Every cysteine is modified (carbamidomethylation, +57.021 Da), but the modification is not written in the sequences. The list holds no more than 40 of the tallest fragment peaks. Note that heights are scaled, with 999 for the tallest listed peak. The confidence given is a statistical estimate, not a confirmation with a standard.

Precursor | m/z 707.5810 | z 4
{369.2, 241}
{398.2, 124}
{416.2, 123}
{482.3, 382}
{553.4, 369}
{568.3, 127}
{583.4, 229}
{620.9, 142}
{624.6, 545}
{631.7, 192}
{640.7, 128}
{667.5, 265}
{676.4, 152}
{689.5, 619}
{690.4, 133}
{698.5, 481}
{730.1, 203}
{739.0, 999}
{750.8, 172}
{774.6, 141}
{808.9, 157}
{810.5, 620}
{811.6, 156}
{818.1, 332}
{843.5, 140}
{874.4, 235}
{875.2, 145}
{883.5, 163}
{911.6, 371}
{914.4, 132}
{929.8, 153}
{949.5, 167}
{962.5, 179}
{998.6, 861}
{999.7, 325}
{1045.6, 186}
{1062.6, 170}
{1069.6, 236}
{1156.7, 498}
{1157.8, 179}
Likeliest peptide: ASEHFDYVLMSAGGGTSEHFAPLFEK - 60% or another sequence or form - 40%
Measured neutral mass: 2826.295 Da
Labelled peaks: 739.0 y14++, 911.6 b18-H2O++, 818.1 y16++, 874.4 y17-H2O++, 1062.6 b20++ or b9, 949.5 b8, 883.5 y17++, 676.4 b12++, 774.6 y15++, 640.7 b11++

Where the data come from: Taxon: Staphylococcus aureus subsp. aureus str. Newman. Experimental condition: strain: Newman; material: cells; medium: chemically defined medium without methionine; treatment: methionine addition after methionine deprivation; dose: 10 mM methionine. Proteins were cut into peptides with trypsin. MS2 resolution: low (0.5 m/z tolerance).